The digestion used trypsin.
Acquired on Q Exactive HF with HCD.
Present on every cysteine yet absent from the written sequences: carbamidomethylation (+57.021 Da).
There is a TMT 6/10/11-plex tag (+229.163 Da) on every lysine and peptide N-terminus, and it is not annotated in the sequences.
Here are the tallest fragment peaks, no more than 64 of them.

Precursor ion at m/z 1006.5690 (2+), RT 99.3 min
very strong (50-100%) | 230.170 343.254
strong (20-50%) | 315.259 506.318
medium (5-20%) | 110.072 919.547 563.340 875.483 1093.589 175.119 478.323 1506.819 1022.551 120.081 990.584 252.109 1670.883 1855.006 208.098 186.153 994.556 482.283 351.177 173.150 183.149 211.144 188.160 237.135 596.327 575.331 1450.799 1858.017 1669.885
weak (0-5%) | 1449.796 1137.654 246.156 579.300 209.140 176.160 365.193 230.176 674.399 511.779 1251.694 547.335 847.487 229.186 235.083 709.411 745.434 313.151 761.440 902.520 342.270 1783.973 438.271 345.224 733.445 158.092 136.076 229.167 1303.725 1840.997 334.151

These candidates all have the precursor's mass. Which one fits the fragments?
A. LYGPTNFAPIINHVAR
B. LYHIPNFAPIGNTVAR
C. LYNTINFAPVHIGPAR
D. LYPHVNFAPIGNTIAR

Option A, LYGPTNFAPIINHVAR. For the b and y ions, the match counts are 21 for A, 7 for B, 6 for C and 6 for D.

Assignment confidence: 99%
Peak labels: H immonium at 110.072; F immonium at 120.081; Y immonium at 136.076; y1-NH3 at 158.092; y1 at 175.119; internal PI-CO at 183.149; internal HV-CO at 209.140; internal PI at 211.144; intact tag at 230.170; internal HV at 237.135; y2 at 246.156; internal NH at 252.109; internal PTN at 313.151; a1 at 315.259; b1 at 343.254; y3 at 345.224; internal NHV at 351.177; internal INH at 365.193; internal PIIN at 438.271; a2 at 478.323; y4 at 482.283; b2 at 506.318; b3 at 563.340; internal PIINH at 575.331; y5-NH3 at 579.300; y5 at 596.327; internal PIINHV at 674.399; y6 at 709.411; a5 at 733.445; b5 at 761.440; a6 at 847.487; b6 at 875.483; y8-NH3 at 902.520; y8 at 919.547; y9 at 990.584; a7 at 994.556; b7 at 1022.551; b8 at 1093.589; y10 at 1137.654; y11 at 1251.694; b10 at 1303.725; y13 at 1449.796; y13 iso1 at 1450.799; y14 at 1506.819; y15 at 1669.885; y15 iso1 at 1670.883